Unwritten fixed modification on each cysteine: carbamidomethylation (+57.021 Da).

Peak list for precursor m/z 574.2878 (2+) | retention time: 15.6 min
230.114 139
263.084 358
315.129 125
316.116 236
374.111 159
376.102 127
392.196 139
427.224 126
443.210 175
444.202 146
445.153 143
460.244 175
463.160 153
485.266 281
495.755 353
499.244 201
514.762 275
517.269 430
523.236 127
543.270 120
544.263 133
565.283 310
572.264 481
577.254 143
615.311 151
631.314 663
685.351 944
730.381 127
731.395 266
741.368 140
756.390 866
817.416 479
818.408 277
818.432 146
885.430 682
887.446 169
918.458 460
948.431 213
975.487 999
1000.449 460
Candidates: {"TAGTSVNGGVRE": 0.99}
Precursor mass error: -1.6 ppm; Share of listed intensity explained: 35%; Backbone bonds with an ion: 7 of 11; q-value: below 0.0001; From protein: TonB-dependent receptor (CCNA_00138, A0A0H3C625); Protein positions: 403-414; Organism: Caulobacter vibrioides; Precursor neutral mass: 1146.561 Da; Specificity: one end was not made by the enzyme; Order not shown by the fragments: T1-A2, G9-E12
Fragment matches:
| m/z | ion |
|---|---|
| 230.114 | b3 |
| 460.244 | y4 |
| 499.244 | b6-18 |
| 514.762 | y11-18^2 |
| 517.269 | b6 |
| 565.283 | parent-18^2 |
| 631.314 | b7 |
| 730.381 | y7 |
| 817.416 | y8 |
| 918.458 | y9 |
| 975.487 | y10 |

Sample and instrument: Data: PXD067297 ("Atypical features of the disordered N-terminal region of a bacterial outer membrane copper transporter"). Sample species: Caulobacter vibrioides NA1000. The sample: strain: NA1000; medium: PYE. For digestion, trypsin was used. Analysis was carried out on timsTOF Pro.